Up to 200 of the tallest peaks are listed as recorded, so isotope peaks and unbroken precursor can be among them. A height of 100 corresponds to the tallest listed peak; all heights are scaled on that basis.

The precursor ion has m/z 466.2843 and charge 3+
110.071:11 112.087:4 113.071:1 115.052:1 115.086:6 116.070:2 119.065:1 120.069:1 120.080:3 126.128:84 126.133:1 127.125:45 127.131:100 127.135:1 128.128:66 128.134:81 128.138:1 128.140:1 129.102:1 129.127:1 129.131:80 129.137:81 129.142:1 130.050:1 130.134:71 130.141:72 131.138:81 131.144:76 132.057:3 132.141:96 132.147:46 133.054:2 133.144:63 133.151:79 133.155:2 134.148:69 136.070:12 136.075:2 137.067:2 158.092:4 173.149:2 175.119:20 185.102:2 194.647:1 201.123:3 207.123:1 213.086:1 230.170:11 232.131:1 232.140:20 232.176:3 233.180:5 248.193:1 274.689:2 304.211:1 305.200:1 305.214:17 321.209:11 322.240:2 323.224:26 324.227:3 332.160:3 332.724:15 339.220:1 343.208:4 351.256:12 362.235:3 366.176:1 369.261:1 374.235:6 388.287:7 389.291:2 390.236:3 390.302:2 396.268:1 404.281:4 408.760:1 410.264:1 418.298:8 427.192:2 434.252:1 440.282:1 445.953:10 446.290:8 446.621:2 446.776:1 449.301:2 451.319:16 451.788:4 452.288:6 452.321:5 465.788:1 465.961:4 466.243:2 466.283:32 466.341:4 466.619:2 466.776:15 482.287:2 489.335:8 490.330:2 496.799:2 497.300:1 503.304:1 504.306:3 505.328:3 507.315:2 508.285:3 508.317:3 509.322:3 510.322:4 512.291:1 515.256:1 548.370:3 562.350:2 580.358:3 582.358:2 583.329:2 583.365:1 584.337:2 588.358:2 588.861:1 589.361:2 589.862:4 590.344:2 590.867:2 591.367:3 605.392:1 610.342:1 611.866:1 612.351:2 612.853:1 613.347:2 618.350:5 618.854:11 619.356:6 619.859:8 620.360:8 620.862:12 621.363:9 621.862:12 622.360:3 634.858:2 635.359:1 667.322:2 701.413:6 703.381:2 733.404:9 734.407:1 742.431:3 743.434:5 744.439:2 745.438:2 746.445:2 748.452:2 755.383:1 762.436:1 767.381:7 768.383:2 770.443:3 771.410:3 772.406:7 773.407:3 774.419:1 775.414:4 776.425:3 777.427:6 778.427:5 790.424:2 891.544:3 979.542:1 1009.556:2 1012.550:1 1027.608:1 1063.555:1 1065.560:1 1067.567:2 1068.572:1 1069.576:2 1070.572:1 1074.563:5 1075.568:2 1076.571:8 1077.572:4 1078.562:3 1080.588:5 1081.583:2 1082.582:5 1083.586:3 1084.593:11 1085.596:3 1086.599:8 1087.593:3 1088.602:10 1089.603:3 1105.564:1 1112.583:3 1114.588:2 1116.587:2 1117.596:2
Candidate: (tmtpro)-LAEDGK(tmtpro)R
How sure: very strong, 99%
PTMs: a TMTpro tag on the N-terminus and a TMTpro tag on K6 | Chemical formula: C48[13C]14H107N13[15N]4O18 | Theoretical neutral mass: 1395.8331 Da | Backbone bonds with an ion: 6 of 6 | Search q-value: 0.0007 | Observed mass: 1395.831 Da
Assignments:
| m/z | ion |
|---|---|
| 112.087 | immonium R-NH3 |
| 126.128 | reporter ion |
| 126.133 | reporter ion |
| 127.125 | reporter ion |
| 127.131 | reporter ion |
| 127.135 | reporter ion |
| 128.128 | reporter ion |
| 128.134 | reporter ion |
| 128.138 | reporter ion |
| 128.140 | reporter ion |
| 129.127 | reporter ion |
| 129.131 | reporter ion |
| 129.137 | reporter ion |
| 129.142 | reporter ion |
| 130.134 | reporter ion |
| 130.141 | reporter ion |
| 131.138 | reporter ion |
| 131.144 | reporter ion |
| 132.141 | reporter ion |
| 132.147 | reporter ion |
| 133.144 | reporter ion |
| 133.151 | reporter ion |
| 133.155 | reporter ion |
| 134.148 | reporter ion |
| 158.092 | y1-NH3 |
| 175.119 | y1 |
| 304.211 | y2 2+ |
| 305.214 | tag ion |
| 332.724 | y3 2+ |
| 390.236 | y4 2+ |
| 390.302 | a1 |
| 418.298 | b1 |
| 466.283 | prec 3+ |
| 466.619 | prec 3+ 13C |
| 489.335 | b2 |
| 611.866 | b6 2+ |
| 733.404 | b4 |
| 734.407 | b4 13C |
| 762.436 | y4-NH3 |
| 790.424 | b5 |
| 979.542 | y6 |

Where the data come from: This one is from Homo sapiens. Proteolysis: trypsin. MS2 spectra: HCD, acquired on Orbitrap Exploris 480.